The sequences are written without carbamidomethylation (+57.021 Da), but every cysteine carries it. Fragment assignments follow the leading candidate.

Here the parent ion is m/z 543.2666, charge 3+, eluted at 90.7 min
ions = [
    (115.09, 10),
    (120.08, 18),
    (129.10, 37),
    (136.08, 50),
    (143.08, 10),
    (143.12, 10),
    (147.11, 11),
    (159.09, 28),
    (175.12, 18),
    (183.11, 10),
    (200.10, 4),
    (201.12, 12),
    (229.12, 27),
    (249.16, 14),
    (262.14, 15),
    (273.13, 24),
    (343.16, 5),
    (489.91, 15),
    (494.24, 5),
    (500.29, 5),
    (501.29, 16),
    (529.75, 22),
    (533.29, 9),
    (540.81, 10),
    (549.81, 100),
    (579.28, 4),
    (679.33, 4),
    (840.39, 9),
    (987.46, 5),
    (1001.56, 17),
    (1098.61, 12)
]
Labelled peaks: y(1) +R at 175.12, y(7) at 840.39, y(8) +F at 987.46, y(8)++ at 494.24, y(9)++ +A at 529.75, y(10)++ +V at 579.28, y(12)++ +AE at 679.33, b(2) +AA at 143.08, a(2) at 115.09, imm. F at 120.08
Peptide call: AAQAEVAFADHEVNR
P(correct): 99%
PTMs: none
Formula: C69H106N22O24
Calculated monoisotopic mass: 1626.7750 Da
Precursor mass error: +1.8 ppm
Matched intensity: 20%
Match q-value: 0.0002
Organism: Pseudomonas putida
Observed mass: 1626.778 Da
Stretches of unproven order: A4-E5, A9-N14

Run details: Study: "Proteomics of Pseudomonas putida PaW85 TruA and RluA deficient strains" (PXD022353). Organism: Pseudomonas putida KT2440. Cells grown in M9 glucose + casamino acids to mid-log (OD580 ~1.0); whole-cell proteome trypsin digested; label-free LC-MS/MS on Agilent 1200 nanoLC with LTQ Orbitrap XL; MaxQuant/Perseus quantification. Proteins were digested with trypsin. The instrument used was LTQ Orbitrap XL.